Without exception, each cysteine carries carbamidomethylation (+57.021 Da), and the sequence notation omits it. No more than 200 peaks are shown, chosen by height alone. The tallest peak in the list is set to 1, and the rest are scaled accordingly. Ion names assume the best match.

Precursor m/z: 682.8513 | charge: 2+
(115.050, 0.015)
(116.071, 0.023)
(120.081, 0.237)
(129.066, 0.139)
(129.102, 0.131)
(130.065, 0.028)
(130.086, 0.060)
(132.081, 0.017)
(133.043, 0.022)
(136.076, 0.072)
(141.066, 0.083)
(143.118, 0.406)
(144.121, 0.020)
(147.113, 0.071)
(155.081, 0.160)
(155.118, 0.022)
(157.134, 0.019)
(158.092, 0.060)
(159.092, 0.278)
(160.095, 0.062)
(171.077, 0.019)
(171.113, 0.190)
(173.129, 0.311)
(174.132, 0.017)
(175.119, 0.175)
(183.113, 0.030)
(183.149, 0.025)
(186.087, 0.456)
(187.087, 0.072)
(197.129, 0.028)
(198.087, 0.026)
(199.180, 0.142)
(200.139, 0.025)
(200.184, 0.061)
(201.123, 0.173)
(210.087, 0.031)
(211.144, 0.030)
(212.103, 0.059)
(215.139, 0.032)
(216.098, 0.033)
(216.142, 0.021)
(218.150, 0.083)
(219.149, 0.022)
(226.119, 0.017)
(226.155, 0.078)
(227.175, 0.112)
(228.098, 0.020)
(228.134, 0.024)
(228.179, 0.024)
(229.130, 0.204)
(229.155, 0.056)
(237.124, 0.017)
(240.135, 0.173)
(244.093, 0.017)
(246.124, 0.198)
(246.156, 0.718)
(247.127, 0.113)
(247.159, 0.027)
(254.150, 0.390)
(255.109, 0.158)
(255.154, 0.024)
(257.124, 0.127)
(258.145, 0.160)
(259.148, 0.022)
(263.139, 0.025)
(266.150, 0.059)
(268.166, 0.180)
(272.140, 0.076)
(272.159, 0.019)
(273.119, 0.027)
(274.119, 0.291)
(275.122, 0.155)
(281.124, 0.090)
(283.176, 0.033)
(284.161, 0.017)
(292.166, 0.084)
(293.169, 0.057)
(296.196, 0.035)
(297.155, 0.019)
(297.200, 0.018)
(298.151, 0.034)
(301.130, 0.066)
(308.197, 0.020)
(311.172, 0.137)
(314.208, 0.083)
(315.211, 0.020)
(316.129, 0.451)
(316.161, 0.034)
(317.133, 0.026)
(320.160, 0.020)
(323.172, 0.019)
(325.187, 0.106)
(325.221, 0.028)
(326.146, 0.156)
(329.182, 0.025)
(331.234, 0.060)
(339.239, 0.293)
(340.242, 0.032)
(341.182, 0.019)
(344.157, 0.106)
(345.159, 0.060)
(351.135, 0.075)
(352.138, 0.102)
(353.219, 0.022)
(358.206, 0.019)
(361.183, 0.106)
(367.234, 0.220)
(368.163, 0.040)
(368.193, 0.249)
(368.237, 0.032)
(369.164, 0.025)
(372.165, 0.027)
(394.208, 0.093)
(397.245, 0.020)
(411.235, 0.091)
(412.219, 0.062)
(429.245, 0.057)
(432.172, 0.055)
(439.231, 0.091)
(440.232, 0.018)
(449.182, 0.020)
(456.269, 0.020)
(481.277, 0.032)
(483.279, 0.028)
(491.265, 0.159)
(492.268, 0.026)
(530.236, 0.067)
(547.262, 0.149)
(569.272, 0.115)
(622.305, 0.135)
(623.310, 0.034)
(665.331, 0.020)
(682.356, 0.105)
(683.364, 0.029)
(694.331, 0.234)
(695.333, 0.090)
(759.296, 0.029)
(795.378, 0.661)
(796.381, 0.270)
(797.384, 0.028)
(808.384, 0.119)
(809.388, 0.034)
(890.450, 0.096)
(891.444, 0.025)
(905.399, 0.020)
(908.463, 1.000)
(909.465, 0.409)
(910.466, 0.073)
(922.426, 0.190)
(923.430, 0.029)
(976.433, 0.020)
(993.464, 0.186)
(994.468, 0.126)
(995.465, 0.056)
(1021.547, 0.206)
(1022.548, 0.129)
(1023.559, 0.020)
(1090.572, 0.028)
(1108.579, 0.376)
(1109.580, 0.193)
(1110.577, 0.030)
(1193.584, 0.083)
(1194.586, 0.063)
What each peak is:
175.119 → y1
246.156 → y2
361.183 → y3
547.262 → y4
694.331 → y5
795.378 → y6
908.463 → y7
1021.547 → y8
1108.579 → y9
129.066 → b2
186.087 → b3
257.124 → b4
344.157 → b5
229.130 → y2-NH3
530.236 → y4-NH3
890.450 → y7-H2O
1090.572 → y9-H2O
326.146 → b5-H2O
439.231 → b6-H2O
158.092 → a3
316.161 → a5
115.050 → internal GG
173.129 → internal SI-CO
183.113 → internal SI-H2O
197.129 → internal LT-H2O
198.087 → internal GAS-H2O
199.180 → internal IL-CO
201.123 → internal SI
215.139 → internal LT
216.098 → internal GAS
227.175 → internal IL
254.150 → internal ASI-H2O
272.159 → internal ASI
273.119 → internal GGAS
296.196 → internal SIL-H2O
314.208 → internal SIL
329.182 → internal GASI
449.182 → internal FWD
120.081 → imm. F
159.092 → imm. W
160.095 → imm. W M+1
174.132 → internal SI-CO M+1
228.179 → internal IL M+1
247.159 → y2 M+1
255.154 → internal ASI-H2O M+1
315.211 → internal SIL M+1
440.232 → b6-H2O M+1
695.333 → y5 M+1
796.381 → y6 M+1
797.384 → y6 M+2
909.465 → y7 M+1
910.466 → y7 M+2
1022.548 → y8 M+1
1023.559 → y8 M+2
1109.580 → y9 M+1
1110.577 → y9 M+2
Likeliest peptide: AGGASILTFWDAR, 0.99
Mods: none
Theoretical neutral mass: 1363.6884 Da
Mass error: -0.3 ppm
Backbone bonds with an ion: 11 of 12
Precursor neutral mass: 1363.688 Da
Specificity: one end was not made by the enzyme
Order not fixed by the main ion series: A1-G2

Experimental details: The sample is from Homo sapiens. Recorded for this sample: material: sputum. Digestion of the proteins employed trypsin. What were the spectra measured on? Q Exactive HF.